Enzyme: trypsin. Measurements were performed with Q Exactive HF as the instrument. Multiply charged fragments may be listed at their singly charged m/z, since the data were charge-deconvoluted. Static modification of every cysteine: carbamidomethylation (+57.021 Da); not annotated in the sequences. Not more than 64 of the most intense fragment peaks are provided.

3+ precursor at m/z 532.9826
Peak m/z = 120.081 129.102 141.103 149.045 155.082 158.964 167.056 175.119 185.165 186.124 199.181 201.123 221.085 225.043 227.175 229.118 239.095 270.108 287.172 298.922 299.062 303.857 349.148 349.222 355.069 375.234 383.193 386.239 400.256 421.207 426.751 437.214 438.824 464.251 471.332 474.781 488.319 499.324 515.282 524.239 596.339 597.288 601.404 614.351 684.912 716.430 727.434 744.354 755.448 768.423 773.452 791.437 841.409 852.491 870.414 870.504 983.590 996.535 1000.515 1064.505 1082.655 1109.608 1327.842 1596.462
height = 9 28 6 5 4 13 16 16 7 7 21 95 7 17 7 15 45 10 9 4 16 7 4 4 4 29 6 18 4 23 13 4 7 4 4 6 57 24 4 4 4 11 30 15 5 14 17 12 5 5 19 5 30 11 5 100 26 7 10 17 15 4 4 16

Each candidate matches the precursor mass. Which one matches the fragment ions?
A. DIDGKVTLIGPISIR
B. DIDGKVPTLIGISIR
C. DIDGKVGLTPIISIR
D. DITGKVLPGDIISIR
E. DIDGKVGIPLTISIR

Option D.

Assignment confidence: high
Assignments: internal-PG (155.082), y1 (175.119), internal-GK (186.124), internal-II-CO (199.181), a2 (201.123), internal-II (227.175), b2 (229.118), internal-PGD (270.108), internal-TGK (287.172), y3 (375.234), internal-LPGD (383.193), internal-TGKV (386.239), internal-ITGK (400.256), y8-H2O++ (426.751), y4 (488.319), b5 (515.282), b6-H2O (596.339), y5 (601.404), b6 (614.351), y13++ (684.912), y6 (716.430), b7 (727.434), y7 (773.452), y8-H2O (852.491), y8 (870.504), y9 (983.590), b10 (996.535), y10 (1082.655)